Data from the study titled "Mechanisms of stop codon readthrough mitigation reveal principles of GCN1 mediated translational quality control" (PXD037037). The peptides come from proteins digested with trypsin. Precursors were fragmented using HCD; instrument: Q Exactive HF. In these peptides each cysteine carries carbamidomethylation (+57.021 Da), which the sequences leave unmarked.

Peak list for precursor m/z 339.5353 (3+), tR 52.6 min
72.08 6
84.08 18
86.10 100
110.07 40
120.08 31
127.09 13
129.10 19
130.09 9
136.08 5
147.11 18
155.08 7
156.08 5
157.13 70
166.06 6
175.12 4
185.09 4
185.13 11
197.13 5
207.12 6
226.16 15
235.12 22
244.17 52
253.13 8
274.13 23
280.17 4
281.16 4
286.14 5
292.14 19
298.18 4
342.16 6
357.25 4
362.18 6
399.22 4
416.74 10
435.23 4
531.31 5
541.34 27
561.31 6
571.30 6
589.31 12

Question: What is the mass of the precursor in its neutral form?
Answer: Mass (neutral) 1015.584 Da, computed as (m/z − 1.00728) × 3.

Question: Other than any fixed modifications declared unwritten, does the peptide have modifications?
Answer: Modifications to report: none.

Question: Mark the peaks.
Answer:
- y1, 147.11
- y2, 244.17
- y3, 357.25
- y5, 541.34
- y8++, 416.74
- b2, 185.13
- y1-H2O, 129.10
- y1-NH3, 130.09
- y2-H2O, 226.16
- a2, 157.13
- int GP-CO, 127.09
- int GP, 155.08
- int PS, 185.09
- int PH-CO, 207.12
- int PH, 235.12
- int PSL-H2O, 280.17
- int GPH, 292.14
- int PSL, 298.18
- int HPSL, 435.23
- Imm-K-NH3, 84.08
- Imm-L/I, 86.10
- Imm-H, 110.07

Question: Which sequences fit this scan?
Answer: ALGPHPSLPK
Estimated confidence: 0.99

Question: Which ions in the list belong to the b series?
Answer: b2.